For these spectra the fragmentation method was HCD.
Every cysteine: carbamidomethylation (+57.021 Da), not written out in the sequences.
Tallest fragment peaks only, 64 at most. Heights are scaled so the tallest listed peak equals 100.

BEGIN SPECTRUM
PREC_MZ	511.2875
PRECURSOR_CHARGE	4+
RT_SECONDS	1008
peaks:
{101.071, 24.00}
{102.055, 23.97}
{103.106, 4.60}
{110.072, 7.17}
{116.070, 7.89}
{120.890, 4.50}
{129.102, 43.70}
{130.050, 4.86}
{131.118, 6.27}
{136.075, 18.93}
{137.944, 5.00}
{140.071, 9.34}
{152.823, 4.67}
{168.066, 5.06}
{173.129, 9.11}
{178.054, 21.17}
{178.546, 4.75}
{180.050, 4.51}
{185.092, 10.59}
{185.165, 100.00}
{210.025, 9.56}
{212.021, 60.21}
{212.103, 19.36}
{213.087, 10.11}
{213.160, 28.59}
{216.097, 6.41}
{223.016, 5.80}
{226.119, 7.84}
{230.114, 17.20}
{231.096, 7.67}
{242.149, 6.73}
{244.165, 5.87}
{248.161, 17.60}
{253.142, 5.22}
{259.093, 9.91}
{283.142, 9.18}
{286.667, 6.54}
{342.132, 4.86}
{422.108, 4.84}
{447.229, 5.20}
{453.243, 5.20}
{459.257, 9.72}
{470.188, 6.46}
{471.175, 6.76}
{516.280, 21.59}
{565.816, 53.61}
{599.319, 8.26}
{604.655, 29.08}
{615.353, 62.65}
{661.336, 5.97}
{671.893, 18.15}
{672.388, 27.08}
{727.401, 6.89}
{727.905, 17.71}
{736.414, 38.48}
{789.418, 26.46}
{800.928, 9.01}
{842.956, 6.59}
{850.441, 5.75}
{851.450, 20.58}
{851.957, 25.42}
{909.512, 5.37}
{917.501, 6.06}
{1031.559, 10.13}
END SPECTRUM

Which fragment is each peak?
ion	m/z
y2 +TK	248.161
y6	789.418
y7 +K	917.501
y7^2	459.257
y8 +N	1031.559
y8^2	516.280
y9^2 +V	565.816
y10^2 +V	615.353
y11^2 +L	671.893
y12^2 +E	736.414
y13^2 +E	800.928
y14^2 +T	851.450
b2 +VL	213.160
y1-H2O	129.102
y2-NH3^2	116.070
y12-H2O^2	727.401
y12-NH3^2	727.905
y14-NH3^2	842.956
a2	185.165
internal-QT-H2O	212.103
internal-TE-H2O	213.087
internal-QT	230.114
internal-TE	231.096
internal-LQ	242.149
internal-EE	259.093
imm(Q)	101.071
imm(E)	102.055
y14^2 13C	851.957

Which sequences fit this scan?
VLQTEELVVNKQQRETK
Probability: 0.99

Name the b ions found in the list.
b2.

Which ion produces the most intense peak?
m/z 185.165 represents a2, namely the first 2 residues (VL), charge 1+, minus CO.